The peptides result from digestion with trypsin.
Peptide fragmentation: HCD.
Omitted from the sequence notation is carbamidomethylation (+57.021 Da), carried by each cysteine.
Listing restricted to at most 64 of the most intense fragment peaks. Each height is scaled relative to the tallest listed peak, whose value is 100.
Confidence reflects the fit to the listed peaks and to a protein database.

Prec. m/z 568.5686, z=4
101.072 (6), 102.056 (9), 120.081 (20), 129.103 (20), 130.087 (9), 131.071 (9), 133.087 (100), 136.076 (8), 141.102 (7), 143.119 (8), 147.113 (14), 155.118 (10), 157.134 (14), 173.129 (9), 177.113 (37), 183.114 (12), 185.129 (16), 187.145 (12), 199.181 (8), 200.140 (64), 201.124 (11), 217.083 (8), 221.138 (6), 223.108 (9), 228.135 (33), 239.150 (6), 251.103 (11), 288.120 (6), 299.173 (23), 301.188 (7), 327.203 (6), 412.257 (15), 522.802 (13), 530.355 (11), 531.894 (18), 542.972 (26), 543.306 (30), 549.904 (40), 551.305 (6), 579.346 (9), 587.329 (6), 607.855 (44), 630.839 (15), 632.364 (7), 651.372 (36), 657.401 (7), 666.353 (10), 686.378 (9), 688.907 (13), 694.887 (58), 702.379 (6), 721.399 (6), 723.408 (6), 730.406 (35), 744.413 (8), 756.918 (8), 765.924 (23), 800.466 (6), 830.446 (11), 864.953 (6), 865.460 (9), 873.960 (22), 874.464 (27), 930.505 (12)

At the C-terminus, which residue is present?
The residue is lysine (K).

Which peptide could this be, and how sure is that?
NIAIISEAASSGISLQADRRAK
Conf.: 99%

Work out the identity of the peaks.
imm Q at 101.072 | imm E at 102.056 | y1-H2O at 129.103 | y1-NH3 at 130.087 | y1 at 147.113 | IA-CO internal at 157.134 | IA internal at 185.129 | a2 at 200.140 | y2-NH3 at 201.124 | SE internal at 217.083 | b2 at 228.135 | SEA internal at 288.120 | b3 at 299.173 | b4 at 412.257 | y9²⁺ at 522.802 | y4 at 530.355 | y10²⁺ at 579.346 | y11²⁺ at 607.855 | y12²⁺ at 651.372 | y13-NH3²⁺ at 686.378 | y13²⁺ at 694.887 | y14-H2O²⁺ at 721.399 | b7-H2O at 723.408 | y14²⁺ at 730.406 | y15-H2O²⁺ at 756.918 | y15²⁺ at 765.924 | y16²⁺ at 830.446 | y17-H2O²⁺ at 864.953 | y17-H2O²⁺ isotope at 865.460 | y17²⁺ at 873.960 | y17²⁺ isotope at 874.464 | y18²⁺ at 930.505

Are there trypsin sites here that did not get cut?
2 missed: after R19 and R20.

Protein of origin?
Protein strawberry notch homolog 1 (SBNO1, A3KN83), residues 934 to 955.

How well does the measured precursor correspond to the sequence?
The theoretical value, m/z 568.5658, yields a relative error of +4.9 ppm.

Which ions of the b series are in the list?
b2, b3 and b4.